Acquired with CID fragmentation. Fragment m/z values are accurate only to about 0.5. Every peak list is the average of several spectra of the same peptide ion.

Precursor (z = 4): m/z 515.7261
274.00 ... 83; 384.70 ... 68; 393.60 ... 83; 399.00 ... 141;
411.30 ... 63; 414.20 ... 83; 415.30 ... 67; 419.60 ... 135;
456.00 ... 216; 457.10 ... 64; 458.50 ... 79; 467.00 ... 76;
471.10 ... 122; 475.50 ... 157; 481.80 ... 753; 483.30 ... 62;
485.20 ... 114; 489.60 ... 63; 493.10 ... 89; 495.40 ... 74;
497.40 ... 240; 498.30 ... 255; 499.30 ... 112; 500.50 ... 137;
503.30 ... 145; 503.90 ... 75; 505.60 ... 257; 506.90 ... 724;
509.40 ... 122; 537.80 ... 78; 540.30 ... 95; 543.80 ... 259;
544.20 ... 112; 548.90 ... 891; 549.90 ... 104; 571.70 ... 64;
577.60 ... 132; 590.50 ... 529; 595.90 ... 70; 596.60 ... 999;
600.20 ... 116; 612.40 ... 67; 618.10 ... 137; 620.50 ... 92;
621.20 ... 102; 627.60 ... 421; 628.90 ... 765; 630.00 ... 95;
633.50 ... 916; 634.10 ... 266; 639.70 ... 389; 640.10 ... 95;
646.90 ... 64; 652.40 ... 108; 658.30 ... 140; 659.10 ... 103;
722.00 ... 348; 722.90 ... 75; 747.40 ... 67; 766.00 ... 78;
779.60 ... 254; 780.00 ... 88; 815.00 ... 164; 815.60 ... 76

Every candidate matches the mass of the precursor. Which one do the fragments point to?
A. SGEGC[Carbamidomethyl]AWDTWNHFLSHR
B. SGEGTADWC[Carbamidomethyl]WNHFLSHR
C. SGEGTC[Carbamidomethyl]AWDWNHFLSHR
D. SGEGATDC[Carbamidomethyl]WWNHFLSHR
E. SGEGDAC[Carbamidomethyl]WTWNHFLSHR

Result: B, SGEGTADWC[Carbamidomethyl]WNHFLSHR. b and y ion matches: 11 for A, 18 for B, 13 for C, 15 for D and 10 for E.

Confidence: 99%
What each peak is:
m/z 399.00: y3 +SHR
m/z 548.90: y8(2+)
m/z 628.90: y9(2+) +C[Carbamidomethyl]
m/z 722.00: y10(2+) +W
m/z 481.80: y10(3+)
m/z 779.60: y11(2+) +D
m/z 815.00: y12(2+) +A
m/z 596.60: y14(3+) +GT
m/z 274.00: b3 +SGE
m/z 503.30: b6 +GTA
m/z 618.10: b7 +D
m/z 600.20: b7-H2O